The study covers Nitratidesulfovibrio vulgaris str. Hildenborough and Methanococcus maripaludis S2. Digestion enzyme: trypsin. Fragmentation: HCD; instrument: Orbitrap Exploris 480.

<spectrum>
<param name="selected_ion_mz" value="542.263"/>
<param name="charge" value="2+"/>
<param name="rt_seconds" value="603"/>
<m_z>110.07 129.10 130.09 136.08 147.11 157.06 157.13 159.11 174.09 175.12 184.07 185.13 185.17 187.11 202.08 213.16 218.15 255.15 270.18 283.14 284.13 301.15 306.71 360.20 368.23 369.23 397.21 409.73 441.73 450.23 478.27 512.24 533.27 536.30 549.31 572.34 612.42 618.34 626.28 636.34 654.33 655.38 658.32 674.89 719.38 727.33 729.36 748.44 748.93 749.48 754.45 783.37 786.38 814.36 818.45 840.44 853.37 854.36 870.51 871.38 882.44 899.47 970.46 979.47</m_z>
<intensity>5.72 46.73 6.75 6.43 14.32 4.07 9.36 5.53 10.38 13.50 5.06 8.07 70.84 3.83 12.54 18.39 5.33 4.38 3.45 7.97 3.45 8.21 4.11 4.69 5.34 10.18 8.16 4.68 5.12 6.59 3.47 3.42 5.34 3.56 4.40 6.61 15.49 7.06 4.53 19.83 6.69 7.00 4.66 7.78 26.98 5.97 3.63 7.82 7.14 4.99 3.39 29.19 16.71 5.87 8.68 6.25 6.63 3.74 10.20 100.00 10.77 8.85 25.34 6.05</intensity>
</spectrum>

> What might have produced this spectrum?
NSVM[Oxidation]SAM[Oxidation]LAK (99%)

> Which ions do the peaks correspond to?
147.11 y1+ | 218.15 y2+ | 478.27 y4+ | 549.31 y5+ | 636.34 y6+ | 783.37 y7+ | 882.44 y8+ | 441.73 y8++ | 202.08 b2+ | 301.15 b3+ | 129.10 y1-H2O+ | 130.09 y1-NH3+ | 572.34 y6-CH4SO+ | 719.38 y7-CH4SO+ | 409.73 y8-CH4SO++ | 184.07 b2-H2O+ | 283.14 b3-H2O+ | 284.13 b3-NH3+ | 174.09 a2+

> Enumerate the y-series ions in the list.
y1, y2, y4, y5, y6, y7 and y8.

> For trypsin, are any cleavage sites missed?
None present.